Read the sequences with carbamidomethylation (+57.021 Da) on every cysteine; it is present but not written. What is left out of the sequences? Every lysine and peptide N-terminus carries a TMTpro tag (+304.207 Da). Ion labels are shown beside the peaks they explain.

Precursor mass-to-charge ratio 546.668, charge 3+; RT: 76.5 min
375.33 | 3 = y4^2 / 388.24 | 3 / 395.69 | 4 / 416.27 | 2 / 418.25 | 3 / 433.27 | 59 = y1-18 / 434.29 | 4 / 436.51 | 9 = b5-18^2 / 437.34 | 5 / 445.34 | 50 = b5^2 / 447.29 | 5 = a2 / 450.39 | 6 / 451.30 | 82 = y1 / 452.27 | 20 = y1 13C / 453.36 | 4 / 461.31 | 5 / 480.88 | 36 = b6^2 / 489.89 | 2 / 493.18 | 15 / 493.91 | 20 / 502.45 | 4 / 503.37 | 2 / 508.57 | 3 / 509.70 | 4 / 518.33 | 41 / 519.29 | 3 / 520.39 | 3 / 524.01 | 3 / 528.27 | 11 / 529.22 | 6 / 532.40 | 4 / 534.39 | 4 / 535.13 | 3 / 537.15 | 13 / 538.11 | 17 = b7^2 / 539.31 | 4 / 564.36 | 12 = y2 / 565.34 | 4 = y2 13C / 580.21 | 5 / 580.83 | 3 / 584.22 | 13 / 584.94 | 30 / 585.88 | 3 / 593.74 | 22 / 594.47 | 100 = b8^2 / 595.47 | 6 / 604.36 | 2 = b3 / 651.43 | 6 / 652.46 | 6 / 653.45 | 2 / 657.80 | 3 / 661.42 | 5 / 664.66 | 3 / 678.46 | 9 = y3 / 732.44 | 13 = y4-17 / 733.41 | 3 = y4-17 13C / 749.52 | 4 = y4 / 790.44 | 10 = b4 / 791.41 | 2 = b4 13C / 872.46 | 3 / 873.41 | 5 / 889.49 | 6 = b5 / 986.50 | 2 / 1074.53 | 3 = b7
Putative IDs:
  GLEWVANIK (firm, 99%)
Modifications: only the fixed ones; Calculated monoisotopic mass: 1636.9798 Da; Explained intensity: 60%; Bond coverage: 6 of 8; Taxon: Homo sapiens; Precursor neutral mass: 1636.982 Da; Residues the ladder does not order: G1-E3

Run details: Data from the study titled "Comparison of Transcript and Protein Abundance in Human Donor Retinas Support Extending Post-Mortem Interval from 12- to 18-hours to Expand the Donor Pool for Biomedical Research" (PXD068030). The sample was prepared from Homo sapiens. The sample: material: retina (macular punch inferior to fovea); mixed in multiplex: post-mortem interval 12 h and 18 h, 7 donors; fraction: high pH fraction 32% acetonitrile. Protein cleavage by trypsin. The fragmentation method was CID, and the measurements were made on Orbitrap Eclipse. Low-resolution MS/MS; allow 0.5 m/z on fragment masses.